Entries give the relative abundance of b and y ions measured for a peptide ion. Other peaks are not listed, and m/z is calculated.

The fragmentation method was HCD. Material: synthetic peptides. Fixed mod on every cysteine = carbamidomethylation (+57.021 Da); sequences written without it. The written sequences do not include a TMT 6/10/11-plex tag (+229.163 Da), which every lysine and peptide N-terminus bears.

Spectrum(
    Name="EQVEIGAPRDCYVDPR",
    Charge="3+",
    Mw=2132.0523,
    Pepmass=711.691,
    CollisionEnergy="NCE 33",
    peak_mz=np.array([175.119, 272.172, 359.213, 487.271, 586.340, 662.857, 715.382, 828.466, 873.938, 885.488, 931.451, 956.525]),
    intensity=np.array([7, 100, 3, 2, 2, 2, 3, 1, 1, 1, 57, 2]),
    ion=["y1", "y2", "b1", "b2", "b3", "b10(2+)", "b4", "b5", "b13(2+)", "b6", "b14(2+)", "b7"]
)

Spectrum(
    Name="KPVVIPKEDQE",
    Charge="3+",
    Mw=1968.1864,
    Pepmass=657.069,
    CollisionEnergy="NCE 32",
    peak_mz=np.array([276.119, 294.218, 342.744, 392.278, 441.812, 487.753, 498.355, 544.295, 587.428, 691.890, 725.510, 783.549, 790.031, 847.545, 877.446, 882.618, 974.499, 995.702, 1087.583, 1186.652, 1382.773]),
    intensity=np.array([2, 37, 3, 39, 100, 11, 74, 3, 23, 2, 2, 4, 2, 4, 3, 13, 63, 12, 11, 4, 8]),
    ion=["y2", "b1(2+)", "b2(2+)", "b3(2+)", "b4(2+)", "y6(2+)", "b5(2+)", "y7(2+)", "b1", "y10(2+)", "b7(2+)", "b3", "b8(2+)", "b9(2+)", "y5", "b4", "y6", "b5", "y7", "y8", "y10"]
)

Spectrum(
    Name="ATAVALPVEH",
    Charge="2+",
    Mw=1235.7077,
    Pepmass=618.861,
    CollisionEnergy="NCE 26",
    peak_mz=np.array([156.077, 285.119, 301.207, 384.188, 402.255, 473.292, 481.241, 572.361, 594.325, 643.398, 665.362, 756.482, 853.534, 952.603, 1081.646]),
    intensity=np.array([100, 40, 4, 2, 2, 5, 51, 12, 4, 33, 2, 60, 2, 11, 18]),
    ion=["y1", "y2", "b1", "y3", "b2", "b3", "y4", "b4", "y5", "b5", "y6", "b6", "b7", "b8", "b9"]
)

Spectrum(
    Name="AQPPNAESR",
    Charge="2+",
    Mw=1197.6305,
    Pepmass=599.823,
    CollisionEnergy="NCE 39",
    peak_mz=np.array([175.119, 262.151, 301.207, 429.266, 462.231, 526.319, 673.326, 737.414, 770.379, 898.438, 937.494]),
    intensity=np.array([36, 65, 42, 100, 8, 6, 13, 11, 62, 19, 23]),
    ion=["y1", "y2", "b1", "b2", "y4", "b3", "y6", "b5", "y7", "y8", "b7"]
)

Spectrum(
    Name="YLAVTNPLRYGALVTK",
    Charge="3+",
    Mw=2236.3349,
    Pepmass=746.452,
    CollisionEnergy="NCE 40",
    peak_mz=np.array([376.276, 393.234, 477.323, 506.318, 576.392, 577.355, 629.379, 673.922, 676.423, 689.476, 730.943, 739.422, 774.940, 777.471, 781.467, 817.534, 831.001, 831.482, 866.520, 881.017, 891.514, 923.062, 980.598, 1101.651, 1346.836, 1661.958]),
    intensity=np.array([100, 72, 52, 43, 35, 59, 11, 12, 42, 17, 8, 6, 10, 29, 13, 27, 12, 21, 24, 6, 54, 22, 31, 6, 8, 4]),
    ion=["y1", "b1", "y2", "b2", "y3", "b3", "b9(2+)", "y10(2+)", "b4", "y4", "y11(2+)", "b11(2+)", "b12(2+)", "b5", "y12(2+)", "y6", "y13(2+)", "b13(2+)", "y14(2+)", "b14(2+)", "b6", "y15(2+)", "y7", "b8", "y10", "b13"]
)

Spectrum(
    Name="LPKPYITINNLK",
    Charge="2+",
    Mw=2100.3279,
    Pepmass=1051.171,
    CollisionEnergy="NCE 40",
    peak_mz=np.array([343.254, 376.276, 440.307, 489.360, 585.886, 603.403, 636.410, 692.952, 717.446, 749.974, 797.565, 806.995, 830.530, 831.521, 880.048, 931.577, 1044.661, 1057.681, 1170.765, 1207.725, 1304.778, 1759.088]),
    intensity=np.array([100, 83, 12, 33, 8, 29, 11, 3, 45, 6, 48, 5, 22, 12, 27, 32, 14, 12, 10, 5, 61, 8]),
    ion=["b1", "y1", "b2", "y2", "b6(2+)", "y3", "b7(2+)", "b8(2+)", "y4", "b9(2+)", "b3", "b10(2+)", "y5", "y10(2+)", "y11(2+)", "y6", "y7", "b5", "b6", "y8", "y9", "y11"]
)